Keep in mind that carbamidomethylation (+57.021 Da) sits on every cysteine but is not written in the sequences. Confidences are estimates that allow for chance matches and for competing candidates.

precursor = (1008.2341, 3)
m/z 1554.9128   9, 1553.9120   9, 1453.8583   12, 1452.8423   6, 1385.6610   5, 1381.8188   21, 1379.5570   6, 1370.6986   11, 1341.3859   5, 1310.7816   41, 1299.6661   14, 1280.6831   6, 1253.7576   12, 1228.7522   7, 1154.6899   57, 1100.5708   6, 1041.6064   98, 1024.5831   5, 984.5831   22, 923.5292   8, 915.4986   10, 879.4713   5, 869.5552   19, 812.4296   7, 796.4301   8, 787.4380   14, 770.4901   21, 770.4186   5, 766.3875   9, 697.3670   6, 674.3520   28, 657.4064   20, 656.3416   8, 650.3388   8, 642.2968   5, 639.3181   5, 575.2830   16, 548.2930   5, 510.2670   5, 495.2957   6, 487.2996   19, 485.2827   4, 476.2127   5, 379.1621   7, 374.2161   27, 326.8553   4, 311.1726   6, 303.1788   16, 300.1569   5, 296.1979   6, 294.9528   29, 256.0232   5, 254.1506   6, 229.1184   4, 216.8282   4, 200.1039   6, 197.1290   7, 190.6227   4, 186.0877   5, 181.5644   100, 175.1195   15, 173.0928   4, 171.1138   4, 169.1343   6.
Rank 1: YTNPVVIQGAGAGAAVTAAGVLGDVIK(ac)IAQR (confidence 99%)
Mods: acetylation on K27 | Elemental formula: C134H224N38O41 | Precursor mass error: +6.4 ppm | Share of listed intensity explained: 67% | Cleavages seen: 24 of 30 | Protein's organism: Saccharomyces cerevisiae
Explained peaks: 169.1343 [internal PV-CO] | 171.1138 [internal AV] | 173.0928 [internal TA] | 175.1195 [y1] | 186.0877 [internal QG] | 197.1290 [internal PV] | 200.1039 [internal AQ] | 296.1979 [internal PVV] | 303.1788 [y2] | 311.1726 [internal NPV] | 374.2161 [y3] | 379.1621 [b3] | 476.2127 [b4] | 487.2996 [y4] | 575.2830 [b5] | 656.3416 [b6-H2O] | 657.4064 [y5] | 674.3520 [b6] | 770.4186 [b7-NH3] | 770.4901 [y6] | 787.4380 [b7] | 869.5552 [y7] | 915.4986 [b8] | 984.5831 [y8] | 1024.5831 [y9-NH3] | 1041.6064 [y9] | 1100.5708 [b11] | 1154.6899 [y10] | 1253.7576 [y11] | 1299.6661 [b14] | 1310.7816 [y12] | 1370.6986 [b15] | 1381.8188 [y13] | 1452.8423 [y14] | 1553.9120 [y15] | 1554.9128 [y15 13C]

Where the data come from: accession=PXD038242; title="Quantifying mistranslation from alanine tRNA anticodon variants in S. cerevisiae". Organism(s): Saccharomyces cerevisiae. Peptides were produced with trypsin as the protease. MS2 spectra: HCD, acquired on Orbitrap Eclipse.